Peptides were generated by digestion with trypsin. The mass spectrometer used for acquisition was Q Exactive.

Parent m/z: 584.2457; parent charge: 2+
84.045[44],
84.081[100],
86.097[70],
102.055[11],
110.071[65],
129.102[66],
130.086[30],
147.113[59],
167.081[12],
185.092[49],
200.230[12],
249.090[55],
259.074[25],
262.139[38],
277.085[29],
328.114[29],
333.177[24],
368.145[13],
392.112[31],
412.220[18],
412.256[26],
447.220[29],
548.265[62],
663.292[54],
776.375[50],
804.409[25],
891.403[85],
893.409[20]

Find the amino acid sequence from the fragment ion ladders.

With a charge of 2+, the precursor at m/z 584.2457 amounts to 1166.477 Da as a neutral molecule.

y ladder, read from the C-terminal end, beginning with water plus a proton (19.018):
y1 147.113: +128.095 = K
y2 262.139: +115.026 = D
y3 333.177: +71.038 = A
y4 447.220: +114.043 = N
y5 548.265: +101.045 = T
y6 663.292: +115.027 = D
y7 776.375: +113.083 = L/I
y8 891.403: +115.028 = D
Gap from the last y ion to MH+: 276.08 = a mass that would fit E + M(+15.99)

b ions read from the N-terminal end; the starting point is a proton (1.007):
b2 277.085: +276.078 = a mass that would fit E + M(+15.99)
b3 392.112: +115.027 = D

Together the steps give <gap 276.078>DLDTNADK, with each open stretch written as its mass. Mass does not tell L from I, so L stands for either.

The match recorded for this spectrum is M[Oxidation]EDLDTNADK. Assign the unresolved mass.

The gap of 276.078 is M[Oxidation]E, calculated 276.078.
Calculated mass 1166.476 Da; observed 1166.477 Da.

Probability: 0.99
Peak identities:
y1+: 147.11
y2+: 262.14
y3+: 333.18
y4+: 447.22
y5+: 548.27
y6+: 663.29
y7+: 776.38
y8+: 891.40
b2+: 277.09
b3+: 392.11
y1-H2O+: 129.10
y1-NH3+: 130.09
b2-H2O+: 259.07
b3-CH4SO+: 328.11
a2+: 249.09
immonium E-H2O: 84.05
immonium K-NH3: 84.08
immonium L/I: 86.10
immonium E: 102.06